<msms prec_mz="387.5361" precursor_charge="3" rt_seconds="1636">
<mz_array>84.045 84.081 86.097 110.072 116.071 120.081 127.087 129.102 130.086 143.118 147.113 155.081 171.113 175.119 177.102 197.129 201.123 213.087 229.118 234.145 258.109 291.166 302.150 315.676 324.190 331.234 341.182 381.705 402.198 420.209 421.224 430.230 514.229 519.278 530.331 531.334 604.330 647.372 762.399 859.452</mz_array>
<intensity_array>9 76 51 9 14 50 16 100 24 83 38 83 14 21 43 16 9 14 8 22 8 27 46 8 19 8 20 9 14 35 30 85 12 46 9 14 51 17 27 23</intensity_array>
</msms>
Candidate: PGFPDKVEGSK 99%
Calculated mass: 1159.5873 Da
Error: -0.7 ppm
Explained intensity: 72%
Bonds covered: 9 of 10
Order not fixed by the main ion series: P1-G2
Fragment matches: 84.045 imm(E-H2O) | 84.081 imm(K-NH3) | 120.081 imm(F) | 127.087 a2 | 129.102 y1-H2O | 130.086 y1-NH3 | 147.113 y1 | 155.081 b2 | 201.123 int(VE-CO) | 213.087 int(PD) | 229.118 int(VE) | 234.145 y2 | 291.166 y3 | 302.150 b3 | 315.676 y6-NH3^2+ | 324.190 y6^2+ | 341.182 int(PDK) | 381.705 y7^2+ | 402.198 y4-H2O | 420.209 y4 | 421.224 y8-H2O^2+ | 430.230 y8^2+ | 514.229 b5 | 519.278 y5 | 647.372 y6 | 762.399 y7 | 859.452 y8

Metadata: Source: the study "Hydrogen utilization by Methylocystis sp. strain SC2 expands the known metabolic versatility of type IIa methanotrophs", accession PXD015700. Sampled organism(s): Methylocystis hydrogenophila. Recorded for this sample: strain: SC2; material: cells. Proteins were cut into peptides with trypsin. The spectra were recorded on Q Exactive.